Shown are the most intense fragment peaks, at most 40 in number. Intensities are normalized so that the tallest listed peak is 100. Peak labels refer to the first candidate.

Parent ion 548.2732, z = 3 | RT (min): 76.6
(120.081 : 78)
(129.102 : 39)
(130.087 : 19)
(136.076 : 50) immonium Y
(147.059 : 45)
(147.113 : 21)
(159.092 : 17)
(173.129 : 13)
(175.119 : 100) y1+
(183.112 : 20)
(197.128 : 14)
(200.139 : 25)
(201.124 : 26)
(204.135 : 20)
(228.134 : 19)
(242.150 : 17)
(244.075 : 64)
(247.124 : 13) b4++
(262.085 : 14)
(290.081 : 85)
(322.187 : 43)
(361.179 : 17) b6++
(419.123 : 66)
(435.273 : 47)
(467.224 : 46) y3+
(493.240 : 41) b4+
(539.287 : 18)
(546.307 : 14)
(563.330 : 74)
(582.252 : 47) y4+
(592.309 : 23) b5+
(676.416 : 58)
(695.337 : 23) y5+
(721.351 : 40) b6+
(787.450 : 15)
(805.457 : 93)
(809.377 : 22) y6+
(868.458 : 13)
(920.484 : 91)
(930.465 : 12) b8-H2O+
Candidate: (+26)-LTHDVELNLDYER (70%); or something else (30%)
Measured neutral mass: 1641.798 Da

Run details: The sample derives from Homo sapiens. Protease for the digest: trypsin. Spectra from Q Exactive Plus, fragmentation method HCD.